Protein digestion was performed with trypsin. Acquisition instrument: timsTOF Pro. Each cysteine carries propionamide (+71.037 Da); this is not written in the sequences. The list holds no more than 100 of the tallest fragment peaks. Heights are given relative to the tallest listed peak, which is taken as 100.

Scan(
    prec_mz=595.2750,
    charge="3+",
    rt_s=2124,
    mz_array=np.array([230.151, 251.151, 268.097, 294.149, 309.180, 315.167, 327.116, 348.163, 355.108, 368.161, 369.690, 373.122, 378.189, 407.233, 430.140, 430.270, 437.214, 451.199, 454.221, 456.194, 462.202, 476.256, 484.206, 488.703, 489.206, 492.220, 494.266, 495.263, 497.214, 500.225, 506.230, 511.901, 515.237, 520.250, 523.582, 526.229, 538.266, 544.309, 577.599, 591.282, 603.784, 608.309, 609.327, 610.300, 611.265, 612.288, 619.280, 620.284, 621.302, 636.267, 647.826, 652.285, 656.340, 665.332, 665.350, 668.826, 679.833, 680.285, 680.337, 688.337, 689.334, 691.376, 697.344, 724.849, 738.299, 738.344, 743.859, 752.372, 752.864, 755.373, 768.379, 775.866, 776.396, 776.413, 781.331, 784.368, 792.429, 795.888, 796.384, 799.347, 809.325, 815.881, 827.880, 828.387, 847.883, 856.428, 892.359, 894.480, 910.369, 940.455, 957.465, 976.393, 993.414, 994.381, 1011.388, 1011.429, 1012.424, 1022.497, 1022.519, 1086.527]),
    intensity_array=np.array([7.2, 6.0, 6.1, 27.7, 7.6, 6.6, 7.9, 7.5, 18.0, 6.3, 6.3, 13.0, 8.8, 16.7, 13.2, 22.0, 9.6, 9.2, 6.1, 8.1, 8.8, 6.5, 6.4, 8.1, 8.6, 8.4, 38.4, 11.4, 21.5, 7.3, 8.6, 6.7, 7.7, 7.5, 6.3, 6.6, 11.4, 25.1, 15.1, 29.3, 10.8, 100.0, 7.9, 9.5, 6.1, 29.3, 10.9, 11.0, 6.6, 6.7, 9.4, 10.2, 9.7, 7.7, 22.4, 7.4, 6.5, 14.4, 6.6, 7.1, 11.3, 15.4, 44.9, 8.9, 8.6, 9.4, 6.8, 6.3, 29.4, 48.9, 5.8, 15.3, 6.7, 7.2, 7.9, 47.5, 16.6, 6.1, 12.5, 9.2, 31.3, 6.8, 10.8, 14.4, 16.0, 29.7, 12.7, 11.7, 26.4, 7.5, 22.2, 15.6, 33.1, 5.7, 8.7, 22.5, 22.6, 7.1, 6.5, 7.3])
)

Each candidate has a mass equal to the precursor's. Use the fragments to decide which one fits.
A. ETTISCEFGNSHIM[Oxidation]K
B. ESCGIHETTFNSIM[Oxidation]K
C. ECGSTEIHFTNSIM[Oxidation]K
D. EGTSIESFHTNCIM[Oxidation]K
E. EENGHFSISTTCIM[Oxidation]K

ESCGIHETTFNSIM[Oxidation]K (B). Matching the b and y ions to the spectrum gives 3 for A, 14 for B, 7 for C, 5 for D and 3 for E.

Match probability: 99%
Peak annotations: y2-64 230.151, int(IH) 251.151, y2 294.149, int(NSI) 315.167, b3-18 373.122, y6^2 378.189, y3 407.233, b4-18 430.140, y4-64 430.270, int(GIHE) 437.214, int(NSIM[Oxidation]) 462.202, y4-18 476.256, y4 494.266, y5-64 544.309, y5-17 591.282, y10-17^2 603.784, y5 608.309, y10^2 612.288, y11^2 668.826, b6-18 680.285, y12-18^2 688.337, y6-64 691.376, y12^2 697.344, y6-17 738.344, y13-64^2 752.372, y6 755.373, y13-17^2 775.866, y13^2 784.368, y7-64 792.429, y14-64^2 795.888, b7-18 809.325, y14^2 827.880, y14^2 isotope 828.387, y7 856.428, b8-18 910.369, y8-17 940.455, y8 957.465, b9-18 1011.429, b9-18 isotope 1012.424, y9-64 1022.519, y9 1086.527